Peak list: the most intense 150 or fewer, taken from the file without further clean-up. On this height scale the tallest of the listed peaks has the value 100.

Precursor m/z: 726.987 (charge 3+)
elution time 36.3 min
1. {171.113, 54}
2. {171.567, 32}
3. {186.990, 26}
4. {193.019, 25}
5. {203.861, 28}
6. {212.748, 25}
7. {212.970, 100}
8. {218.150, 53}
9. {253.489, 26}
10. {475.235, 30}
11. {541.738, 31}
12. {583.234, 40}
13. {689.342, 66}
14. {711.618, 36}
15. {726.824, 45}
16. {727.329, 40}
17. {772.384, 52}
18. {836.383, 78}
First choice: AVDGC[+71.0371]HVSC[+71.0371]SELM[+15.9949]ENDIAK (90%)
Formula: C87H143N25O34S3
Calculated mass: 2177.9391 Da
Bond coverage: 5 of 18
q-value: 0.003
Order not shown by the fragments: A1-V2, D3-E11, E14-I17, A18-K19
Assignments: 171.11 -> b2+, 218.15 -> y2+, 475.24 -> y8++, 689.34 -> y6+, 772.38 -> y7-CH4SO+, 836.38 -> y7+

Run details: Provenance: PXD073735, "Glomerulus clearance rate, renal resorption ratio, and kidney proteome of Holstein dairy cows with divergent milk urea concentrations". Sample source (organism): Bos taurus. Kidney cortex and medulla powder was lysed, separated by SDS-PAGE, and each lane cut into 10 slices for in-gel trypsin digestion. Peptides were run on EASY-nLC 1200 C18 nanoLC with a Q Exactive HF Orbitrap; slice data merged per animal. Sample details: strain: German Holstein; material: kidney cortex and medulla; medium: total mixed ration, 15% crude protein. The peptides come from proteins digested with trypsin. Tandem mass spectra were obtained on Q Exactive HF.